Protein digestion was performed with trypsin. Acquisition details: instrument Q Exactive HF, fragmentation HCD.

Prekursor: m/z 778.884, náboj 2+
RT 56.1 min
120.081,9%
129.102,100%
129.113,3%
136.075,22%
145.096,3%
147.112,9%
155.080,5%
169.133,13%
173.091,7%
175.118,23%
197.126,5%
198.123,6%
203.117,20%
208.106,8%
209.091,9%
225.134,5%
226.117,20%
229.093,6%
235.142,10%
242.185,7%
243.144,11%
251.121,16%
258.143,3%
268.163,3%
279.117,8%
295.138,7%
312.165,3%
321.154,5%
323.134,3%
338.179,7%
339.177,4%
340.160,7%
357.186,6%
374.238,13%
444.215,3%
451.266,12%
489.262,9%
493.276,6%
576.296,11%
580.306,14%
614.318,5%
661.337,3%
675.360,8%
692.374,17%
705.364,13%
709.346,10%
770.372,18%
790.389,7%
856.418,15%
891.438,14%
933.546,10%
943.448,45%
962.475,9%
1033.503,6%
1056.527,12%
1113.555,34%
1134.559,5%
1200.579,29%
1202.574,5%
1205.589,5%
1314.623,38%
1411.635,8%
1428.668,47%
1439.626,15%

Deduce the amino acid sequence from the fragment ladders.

The precursor's neutral mass is 1555.753 Da, given m/z 778.884 and charge 2+.

y ladder (C-terminus first), start = water + proton (19.018):
y1 175.118: +156.100 = R
y2 338.179: +163.061 = Y
y3 451.266: +113.087 = L/I
y4 580.306: +129.040 = E
y5 709.346: +129.040 = E
y6 856.418: +147.072 = F
y7 943.448: +87.030 = S
y8 1056.527: +113.079 = L/I
y9 1113.555: +57.028 = G
y10 1200.579: +87.024 = S
y11 1314.623: +114.044 = N
y12 1428.668: +114.045 = N
Difference between MH+ and the last y ion: 128.09 = K

The b ladder begins at 1.007 (a proton) and is read from the N-terminus:
b2 243.144: +242.137 = a gap that fits E + L/I, or K + N (order open)
b3 357.186: +114.042 = N
b4 444.215: +87.029 = S
b6 614.318: +170.103 = a gap that fits A + V, or G + L/I (order open)

KNNSGLSFEELYR is the matched peptide, and its calculated mass is 1555.763 Da. The ladders do not distinguish L from I.

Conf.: very strong
Peak annotations:
* 1428.67 = y12
* 943.45 = y7
* 1314.62 = y11
* 1113.56 = y9
* 1200.58 = y10
* 175.12 = y1
* 136.08 = immonium Y
* 226.12 = b2-NH3
* 770.37 = precursor-NH3++
* 856.42 = y6
* 580.31 = y4
* 1056.53 = y8
* 451.27 = y3
* 243.14 = b2
* 709.35 = y5
* 120.08 = immonium F
* 1411.64 = y12-NH3
* 338.18 = y2
* 340.16 = b3-NH3
* 229.09 = internal NN
* 357.19 = b3
* 614.32 = b6
* 1202.57 = b11-NH3
* 225.13 = b2-H2O
* 321.15 = y2-NH3
* 339.18 = b3-H2O
* 129.11 = immonium R
* 444.22 = b4
* 258.14 = internal SGL